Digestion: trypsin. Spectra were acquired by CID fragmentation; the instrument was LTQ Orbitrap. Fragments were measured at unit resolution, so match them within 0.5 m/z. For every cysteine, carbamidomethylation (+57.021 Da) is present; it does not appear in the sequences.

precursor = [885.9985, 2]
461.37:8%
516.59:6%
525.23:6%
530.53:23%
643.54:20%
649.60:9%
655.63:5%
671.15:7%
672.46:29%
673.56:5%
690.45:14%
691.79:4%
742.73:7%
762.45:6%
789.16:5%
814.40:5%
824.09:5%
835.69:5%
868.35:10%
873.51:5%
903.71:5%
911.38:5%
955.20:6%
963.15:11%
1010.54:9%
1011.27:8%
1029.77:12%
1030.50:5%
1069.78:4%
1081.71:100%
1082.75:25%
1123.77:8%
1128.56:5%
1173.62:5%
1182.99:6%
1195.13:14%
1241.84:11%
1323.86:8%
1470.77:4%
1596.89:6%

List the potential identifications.
#1 TQAFEIPELVLGQLGR (almost certain)

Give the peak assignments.
530.53 [y5], 643.54 [y6], 672.46 [b6-H2O], 690.45 [b6], 742.73 [y7], 835.69 [y15²⁺], 1029.77 [b9], 1081.71 [y10], 1082.75 [y10 M+1], 1128.56 [b10], 1195.13 [y11], 1241.84 [b11], 1323.86 [y12], 1596.89 [b15]

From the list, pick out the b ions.
b6, b9, b10, b11 and b15.